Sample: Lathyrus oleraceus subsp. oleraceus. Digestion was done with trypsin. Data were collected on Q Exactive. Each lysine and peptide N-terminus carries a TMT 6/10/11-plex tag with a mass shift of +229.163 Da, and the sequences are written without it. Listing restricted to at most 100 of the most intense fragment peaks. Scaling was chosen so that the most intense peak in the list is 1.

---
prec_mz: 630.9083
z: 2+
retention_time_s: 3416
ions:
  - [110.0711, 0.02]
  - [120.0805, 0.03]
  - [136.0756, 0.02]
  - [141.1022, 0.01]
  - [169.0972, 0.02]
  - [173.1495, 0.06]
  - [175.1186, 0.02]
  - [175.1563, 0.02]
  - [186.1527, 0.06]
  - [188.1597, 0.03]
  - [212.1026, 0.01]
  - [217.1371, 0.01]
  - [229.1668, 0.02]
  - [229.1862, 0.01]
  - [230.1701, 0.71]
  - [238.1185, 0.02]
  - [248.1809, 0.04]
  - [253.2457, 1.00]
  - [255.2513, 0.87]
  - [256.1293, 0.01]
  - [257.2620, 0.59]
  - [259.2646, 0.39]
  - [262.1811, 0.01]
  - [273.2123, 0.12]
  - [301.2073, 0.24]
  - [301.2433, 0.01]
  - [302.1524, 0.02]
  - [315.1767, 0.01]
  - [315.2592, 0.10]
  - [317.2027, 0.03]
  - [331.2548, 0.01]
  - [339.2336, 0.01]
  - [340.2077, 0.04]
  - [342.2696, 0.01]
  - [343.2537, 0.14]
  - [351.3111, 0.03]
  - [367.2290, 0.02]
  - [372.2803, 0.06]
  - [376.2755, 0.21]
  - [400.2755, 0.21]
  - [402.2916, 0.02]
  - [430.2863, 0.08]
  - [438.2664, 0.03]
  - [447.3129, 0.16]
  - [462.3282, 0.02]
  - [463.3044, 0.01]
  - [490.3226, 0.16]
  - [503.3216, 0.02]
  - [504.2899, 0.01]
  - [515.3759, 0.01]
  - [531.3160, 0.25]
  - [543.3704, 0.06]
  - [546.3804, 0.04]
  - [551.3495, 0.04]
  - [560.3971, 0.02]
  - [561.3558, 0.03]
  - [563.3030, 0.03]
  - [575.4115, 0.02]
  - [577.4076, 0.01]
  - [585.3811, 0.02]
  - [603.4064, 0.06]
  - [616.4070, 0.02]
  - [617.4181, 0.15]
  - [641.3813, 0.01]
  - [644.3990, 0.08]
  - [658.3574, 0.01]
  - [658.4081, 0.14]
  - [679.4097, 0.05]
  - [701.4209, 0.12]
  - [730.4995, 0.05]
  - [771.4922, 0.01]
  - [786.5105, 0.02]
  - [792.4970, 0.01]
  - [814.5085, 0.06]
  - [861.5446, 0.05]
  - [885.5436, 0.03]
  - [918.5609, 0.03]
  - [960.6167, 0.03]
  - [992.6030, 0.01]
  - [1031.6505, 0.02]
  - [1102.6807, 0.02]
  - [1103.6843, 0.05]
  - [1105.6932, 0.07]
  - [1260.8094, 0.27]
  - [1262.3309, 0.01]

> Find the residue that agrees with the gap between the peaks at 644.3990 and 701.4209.
Difference 57.0219, in line with glycine (G) (residue mass 57.0215).

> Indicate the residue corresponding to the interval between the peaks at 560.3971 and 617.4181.
Spacing 57.0210 -> glycine (G), residue mass 57.0215.

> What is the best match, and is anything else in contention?
AVMIGLAK
Confidence: 0.99

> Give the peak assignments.
230.1701 is whole tag | 273.2123 is a1 | 301.2073 is b1 | 302.1524 is MIG internal | 372.2803 is a2 | 376.2755 is y1 | 400.2755 is b2 | 430.2863 is y2-NH3 | 447.3129 is y2 | 503.3216 is a3 | 531.3160 is b3 | 543.3704 is y3-NH3 | 560.3971 is y3 | 616.4070 is a4 | 617.4181 is y4 | 644.3990 is b4 | 701.4209 is b5 | 730.4995 is y5 | 786.5105 is a6 | 814.5085 is b6 | 861.5446 is y6 | 885.5436 is b7 | 960.6167 is y7 | 1260.8094 is precursor

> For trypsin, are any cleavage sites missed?
None were missed.